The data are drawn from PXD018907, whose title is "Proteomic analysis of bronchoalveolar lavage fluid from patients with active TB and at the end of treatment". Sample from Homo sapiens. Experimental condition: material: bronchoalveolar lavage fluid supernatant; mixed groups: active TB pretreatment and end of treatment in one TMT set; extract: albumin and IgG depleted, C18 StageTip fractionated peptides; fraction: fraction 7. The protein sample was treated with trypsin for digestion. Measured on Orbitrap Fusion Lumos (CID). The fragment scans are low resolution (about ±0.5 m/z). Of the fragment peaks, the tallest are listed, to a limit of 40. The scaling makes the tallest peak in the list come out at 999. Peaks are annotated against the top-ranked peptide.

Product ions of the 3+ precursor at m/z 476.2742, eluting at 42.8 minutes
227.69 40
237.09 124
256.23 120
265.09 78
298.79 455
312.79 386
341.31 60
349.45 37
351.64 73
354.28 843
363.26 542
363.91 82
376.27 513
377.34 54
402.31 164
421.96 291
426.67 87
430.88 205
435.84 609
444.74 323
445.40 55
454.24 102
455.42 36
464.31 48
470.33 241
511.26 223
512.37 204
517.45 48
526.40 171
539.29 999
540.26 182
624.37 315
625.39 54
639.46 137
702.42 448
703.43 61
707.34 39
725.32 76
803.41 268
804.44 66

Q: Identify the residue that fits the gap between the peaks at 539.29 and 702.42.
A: Here the gap is 163.13, a match for tyrosine (Y) with its residue mass of 163.06.

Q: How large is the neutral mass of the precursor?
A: The m/z less the proton mass (1.00728), all multiplied by 3, is 1425.801 Da.

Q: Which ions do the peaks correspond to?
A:
mz,ion
376.27,y1
539.29,y2
702.42,y3
351.64,y3(2+)
803.41,y4
402.31,y4(2+)
454.24,b2
227.69,b2(2+)
511.26,b3
256.23,b3(2+)
624.37,b4
312.79,b4(2+)
725.32,b5
363.26,b5(2+)
444.74,b6(2+)
526.40,b7(2+)
707.34,b5-18
354.28,b5-18(2+)
435.84,b6-18(2+)
517.45,b7-18(2+)
470.33,parent-18(3+)
377.34,y1 iso1
455.42,b2 iso1
540.26,y2 iso1
625.39,b4 iso1
703.43,y3 iso1
804.44,y4 iso1

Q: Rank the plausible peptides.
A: [TMT6plex]-SHGITYYK[TMT6plex]
Chance of being right: 0.99